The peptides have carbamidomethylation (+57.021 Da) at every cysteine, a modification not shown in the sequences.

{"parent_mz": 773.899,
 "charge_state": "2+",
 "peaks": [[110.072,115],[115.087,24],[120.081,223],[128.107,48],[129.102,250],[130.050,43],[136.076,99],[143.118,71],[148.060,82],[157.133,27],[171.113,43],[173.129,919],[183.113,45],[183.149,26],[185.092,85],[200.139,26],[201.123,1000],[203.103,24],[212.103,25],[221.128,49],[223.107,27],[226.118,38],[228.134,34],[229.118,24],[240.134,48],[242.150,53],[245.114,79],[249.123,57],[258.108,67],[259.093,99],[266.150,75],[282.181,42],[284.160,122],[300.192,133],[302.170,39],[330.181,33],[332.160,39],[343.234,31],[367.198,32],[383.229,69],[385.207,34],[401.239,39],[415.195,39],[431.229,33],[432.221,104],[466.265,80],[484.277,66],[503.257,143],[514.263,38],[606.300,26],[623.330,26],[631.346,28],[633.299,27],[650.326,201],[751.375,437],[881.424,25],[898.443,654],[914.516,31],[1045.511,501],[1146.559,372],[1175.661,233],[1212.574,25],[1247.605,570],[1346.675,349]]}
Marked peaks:
ion	m/z
y1	148.060
y3	432.221
y4	503.257
y5	650.326
y6	751.375
y7	898.443
y8	1045.511
y9	1146.559
y10	1247.605
y11	1346.675
b2	201.123
b3	300.192
b4	401.239
y1-H2O	130.050
y2-H2O	258.108
y2-NH3	259.093
y3-NH3	415.195
y5-NH3	633.299
b2-H2O	183.113
b3-H2O	282.181
b4-H2O	383.229
b5-H2O	484.277
b6-H2O	631.346
a2	173.129
int TT-H2O	185.092
int TT	203.103
int TF-CO	221.128
int TF	249.123
int VTT-H2O	284.160
int VTT	302.170
imm F	120.081
Peptide: TVVTTFFTFARQE
Certainty: 99%
Mods: none
Chemical formula: C72H107N17O21
Calculated mass: 1545.7827 Da
Matched intensity: 78%
Protein: Protein S100-A13 (S100A13, Q99584)

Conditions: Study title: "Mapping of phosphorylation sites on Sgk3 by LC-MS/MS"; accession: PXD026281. Organism(s): Homo sapiens. Affinity- and ion-exchange-purified Sgk3 was reduced, alkylated with iodoacetamide, digested with GluC in urea/ammonium bicarbonate, and desalted on C18 stagetips. Nano-LC on a C18 column with a 60 min gradient, then data-dependent HCD on a Q Exactive HF or HF-X. Conditions of this sample: strain: HEK 293T cells (expression host); material: purified recombinant Sgk3 protein; extract: GluC digest. Enzyme used for proteolysis: Glu-C. Fragment m/z values are singly charged equivalents where a charge could be assigned, and as recorded otherwise.